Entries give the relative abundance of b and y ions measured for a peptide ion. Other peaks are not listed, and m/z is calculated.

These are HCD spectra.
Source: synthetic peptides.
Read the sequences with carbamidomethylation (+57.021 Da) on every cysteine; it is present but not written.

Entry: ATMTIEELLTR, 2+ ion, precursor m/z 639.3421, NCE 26
{173.0921, 17} "b2"
{175.1190, 9} "y1"
{276.1666, 15} "y2"
{304.1326, 2} "b3"
{389.2507, 14} "y3"
{405.1802, 17} "b4"
{437.2556, 3} "y7(2+)"
{502.3347, 10} "y4"
{518.2643, 4} "b5"
{553.2997, 21} "y9(2+)"
{603.8235, 6} "y10(2+)"
{631.3774, 29} "y5"
{647.3069, 3} "b6"
{760.4199, 100} "y6"
{873.5040, 57} "y7"
{974.5517, 63} "y8"
{1105.5922, 33} "y9"

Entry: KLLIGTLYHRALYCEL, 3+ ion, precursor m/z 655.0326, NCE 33
{132.1019, 100} "y1"
{242.1863, 37} "b2"
{261.1445, 9} "y2"
{355.2704, 38} "b3"
{421.1751, 31} "y3"
{468.3544, 25} "b4"
{525.3759, 5} "b5"
{531.2635, 5} "y8(2+)"
{584.2385, 6} "y4"
{598.3691, 15} "b10(2+)"
{633.8877, 29} "b11(2+)"
{669.3372, 6} "y10(2+)"
{690.4297, 55} "b12(2+)"
{739.5076, 17} "b7"
{748.3718, 15} "y12(2+)"
{771.9614, 40} "b13(2+)"
{804.9138, 15} "y13(2+)"
{851.9767, 19} "b14(2+)"
{861.4558, 20} "y14(2+)"
{916.4980, 18} "b15(2+)"
{917.9979, 11} "y15(2+)"
{924.4608, 19} "y7"
{1061.5197, 22} "y8"
{1224.5830, 13} "y9"
{1337.6671, 6} "y10"

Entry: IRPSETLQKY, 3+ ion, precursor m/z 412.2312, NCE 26
{182.0812, 41} "y1"
{219.6210, 1} "y3(2+)"
{227.6423, 2} "b4(2+)"
{270.1924, 27} "b2"
{276.1630, 13} "y4(2+)"
{292.1635, 14} "b5(2+)"
{310.1761, 42} "y2"
{326.6869, 8} "y5(2+)"
{342.6874, 19} "b6(2+)"
{399.2294, 5} "b7(2+)"
{438.2347, 45} "y3"
{454.2773, 28} "b4"
{483.2505, 7} "y8(2+)"
{527.3062, 8} "b9(2+)"
{551.3188, 44} "y4"
{561.3011, 10} "y9(2+)"
{583.3198, 100} "b5"
{652.3665, 40} "y5"
{684.3675, 66} "b6"
{797.4516, 6} "b7"
{925.5101, 4} "b8"

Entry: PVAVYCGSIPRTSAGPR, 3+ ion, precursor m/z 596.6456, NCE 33
{175.1190, 2} "y1"
{197.1284, 27} "b2"
{268.1656, 27} "b3"
{272.1717, 1} "y2"
{329.1932, 1} "y3"
{367.2340, 5} "b4"
{400.2303, 1} "y4"
{421.2356, 3} "y8(2+)"
{477.7776, 1} "y9(2+)"
{487.2623, 1} "y5"
{521.2936, 1} "y10(2+)"
{530.2973, 1} "b5"
{549.8044, 6} "y11(2+)"
{588.3100, 1} "y6"
{629.8197, 16} "y12(2+)"
{694.8532, 1} "b13(2+)"
{711.3513, 44} "y13(2+)"
{760.8856, 26} "y14(2+)"
{796.4041, 100} "y15(2+)"
{834.3815, 1} "b8"
{845.9383, 22} "y16(2+)"

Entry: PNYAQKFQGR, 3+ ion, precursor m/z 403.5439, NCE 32
{175.1190, 31} "y1"
{212.1030, 56} "b2"
{232.1404, 21} "y2"
{254.1373, 5} "y4(2+)"
{318.1848, 12} "y5(2+)"
{360.1990, 51} "y3"
{375.1663, 24} "b3"
{382.2141, 11} "y6(2+)"
{417.7327, 28} "y7(2+)"
{446.2034, 13} "b4"
{499.2643, 43} "y8(2+)"
{507.2674, 100} "y4"
{556.2858, 42} "y9(2+)"
{574.2620, 4} "b5"
{635.3624, 47} "y5"
{763.4210, 27} "y6"
{834.4581, 33} "y7"

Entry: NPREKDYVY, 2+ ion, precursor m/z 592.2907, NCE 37
{182.0812, 32} "y1"
{212.1030, 2} "b2"
{249.1270, 1} "b4(2+)"
{281.1496, 16} "y2"
{313.1745, 2} "b5(2+)"
{368.2041, 10} "b3"
{370.6879, 26} "b6(2+)"
{444.2129, 5} "y3"
{452.2196, 40} "b7(2+)"
{497.2467, 15} "b4"
{501.7538, 5} "b8(2+)"
{535.2693, 1} "y8(2+)"
{625.3416, 21} "b5"
{740.3686, 100} "b6"
{816.3774, 1} "y6"
{903.4319, 30} "b7"
{972.4785, 1} "y7"
{1002.5003, 5} "b8"
{1069.5312, 1} "y8"

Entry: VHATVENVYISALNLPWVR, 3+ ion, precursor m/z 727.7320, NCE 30
{175.1190, 19} "y1"
{237.1346, 18} "b2"
{425.7245, 19} "b8(2+)"
{507.2562, 23} "b9(2+)"
{557.3195, 79} "y4"
{637.3304, 18} "b6"
{670.4035, 17} "y5"
{699.3748, 25} "b13(2+)"
{751.3734, 54} "b7"
{784.4464, 73} "y6"
{850.4418, 100} "b8"
{897.5305, 60} "y7"
{968.5676, 27} "y8"
{1013.5051, 48} "b9"
{1055.5996, 75} "y9"
{1168.6837, 17} "y10"

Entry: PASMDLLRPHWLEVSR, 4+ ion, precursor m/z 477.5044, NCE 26
{169.0972, 16} "b2"
{175.1190, 4} "y1"
{256.1292, 4} "b3"
{262.1510, 6} "y2"
{302.1767, 3} "y5(2+)"
{361.2194, 23} "y3"
{373.5307, 5} "b10(3+)"
{395.2163, 10} "y6(2+)"
{435.5571, 28} "b11(3+)"
{442.7366, 4} "b8(2+)"
{463.7458, 1} "y7(2+)"
{469.2736, 25} "y11(3+)"
{473.2518, 29} "b12(3+)"
{490.2620, 91} "y4"
{491.2629, 21} "b9(2+)"
{502.1966, 13} "b5"
{507.6159, 2} "y12(3+)"
{512.2722, 11} "y8(2+)"
{516.2660, 12} "b13(3+)"
{551.2961, 15} "y13(3+)"
{559.7924, 100} "b10(2+)"
{580.3068, 64} "y14(3+)"
{590.3227, 12} "y9(2+)"
{603.3461, 63} "y5"
{603.9858, 77} "y15(3+)"
{615.2807, 3} "b6"
{646.8647, 19} "y10(2+)"
{652.8320, 12} "b11(2+)"
{703.4068, 13} "y11(2+)"
{709.3741, 2} "b12(2+)"
{728.3647, 1} "b7"
{760.9202, 45} "y12(2+)"
{773.8954, 2} "b13(2+)"
{789.4254, 11} "y6"
{826.4405, 14} "y13(2+)"
{869.9565, 7} "y14(2+)"
{884.4658, 5} "b8"
{1023.5370, 2} "y8"
{1118.5775, 2} "b10"

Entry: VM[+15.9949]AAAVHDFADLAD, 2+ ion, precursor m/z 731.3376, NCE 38
{134.0448, 60} "y1"
{205.0819, 75} "y2"
{247.1111, 100} "b2"
{318.1482, 63} "b3"
{389.1853, 21} "b4"
{406.1920, 28} "b8(2+)"
{460.2224, 32} "b5"
{479.7262, 11} "b9(2+)"
{559.2908, 12} "b6"
{572.7582, 41} "b11(2+)"
{572.7671, 41} "y11(2+)"
{696.3497, 14} "b7"
{811.3767, 15} "b8"
{903.3843, 7} "y8"
{958.4451, 13} "b9"
{1029.4822, 9} "b10"
{1144.5092, 69} "b11"
{1144.5270, 69} "y11"
{1215.5641, 5} "y12"
{1257.5933, 4} "b12"

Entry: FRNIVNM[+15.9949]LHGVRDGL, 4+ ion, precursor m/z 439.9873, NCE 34
{132.1019, 6} "y1"
{152.5920, 1} "b2(2+)"
{189.1234, 1} "y2"
{209.6135, 2} "b3(2+)"
{266.1555, 3} "b4(2+)"
{304.1768, 21} "b2"
{377.2037, 35} "y7(2+)"
{400.2098, 1} "b10(3+)"
{418.2197, 100} "b3"
{433.2326, 1} "b11(3+)"
{433.7458, 8} "y8(2+)"
{446.2289, 1} "b7(2+)"
{447.2432, 1} "y12(3+)"
{460.2514, 9} "y4"
{502.7709, 1} "b8(2+)"
{507.2635, 9} "y9(2+)"
{531.3038, 72} "b4"
{537.2912, 2} "y14(3+)"
{559.3198, 6} "y5"
{564.2849, 26} "y10(2+)"
{613.8192, 6} "y11(2+)"
{616.3413, 62} "y6"
{630.3722, 2} "b5"
{744.4152, 1} "b6"
{753.4002, 47} "y7"
{866.4843, 17} "y8"

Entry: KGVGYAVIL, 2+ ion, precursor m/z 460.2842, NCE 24
{132.1019, 33} "y1"
{245.1860, 21} "y2"
{285.1921, 1} "b3"
{288.6606, 1} "b6(2+)"
{338.1949, 4} "b7(2+)"
{394.7369, 2} "b8(2+)"
{415.2915, 1} "y4"
{505.2769, 2} "b5"
{576.3140, 11} "b6"
{675.3824, 100} "b7"
{788.4665, 63} "b8"